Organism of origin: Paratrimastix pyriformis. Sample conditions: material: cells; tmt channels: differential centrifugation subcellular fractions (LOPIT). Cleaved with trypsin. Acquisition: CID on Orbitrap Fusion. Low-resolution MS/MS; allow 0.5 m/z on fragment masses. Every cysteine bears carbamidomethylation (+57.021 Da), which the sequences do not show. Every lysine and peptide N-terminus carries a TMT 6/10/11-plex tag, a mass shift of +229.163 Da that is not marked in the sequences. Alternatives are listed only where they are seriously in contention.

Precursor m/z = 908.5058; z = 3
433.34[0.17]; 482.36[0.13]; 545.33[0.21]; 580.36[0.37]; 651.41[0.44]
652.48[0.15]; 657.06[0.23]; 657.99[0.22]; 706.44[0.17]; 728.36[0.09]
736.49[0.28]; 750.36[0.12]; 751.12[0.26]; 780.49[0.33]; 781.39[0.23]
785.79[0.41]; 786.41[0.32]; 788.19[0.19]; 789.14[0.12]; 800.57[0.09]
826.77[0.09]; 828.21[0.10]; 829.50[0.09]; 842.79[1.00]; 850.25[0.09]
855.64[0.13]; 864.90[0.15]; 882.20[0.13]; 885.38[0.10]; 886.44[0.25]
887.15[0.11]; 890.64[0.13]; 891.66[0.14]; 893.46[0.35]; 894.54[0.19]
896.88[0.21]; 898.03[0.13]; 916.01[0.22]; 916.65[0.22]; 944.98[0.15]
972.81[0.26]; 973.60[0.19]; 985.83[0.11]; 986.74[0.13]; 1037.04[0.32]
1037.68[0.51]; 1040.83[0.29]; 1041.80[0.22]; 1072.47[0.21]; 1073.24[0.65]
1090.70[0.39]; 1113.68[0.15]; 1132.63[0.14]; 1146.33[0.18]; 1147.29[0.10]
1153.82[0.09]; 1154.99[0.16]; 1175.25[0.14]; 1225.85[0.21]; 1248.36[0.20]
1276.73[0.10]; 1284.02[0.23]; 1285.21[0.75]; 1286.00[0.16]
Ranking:
* GEEPANKEWALFLEAFGK (confident)
PTMs: only the fixed ones
Matched intensity: 34%
Peak labels: 433.34 -> y2 | 545.33 -> b3 | 580.36 -> y3 | 651.41 -> y4 | 652.48 -> y4 13C | 750.36 -> b9^2+ | 780.49 -> y5 | 785.79 -> b10^2+ | 842.79 -> b11^2+ | 893.46 -> y6 | 894.54 -> y6 13C | 916.01 -> b12^2+ | 972.81 -> b13^2+ | 1037.04 -> b14^2+ | 1146.33 -> b16^2+ | 1153.82 -> y8 | 1154.99 -> y16^2+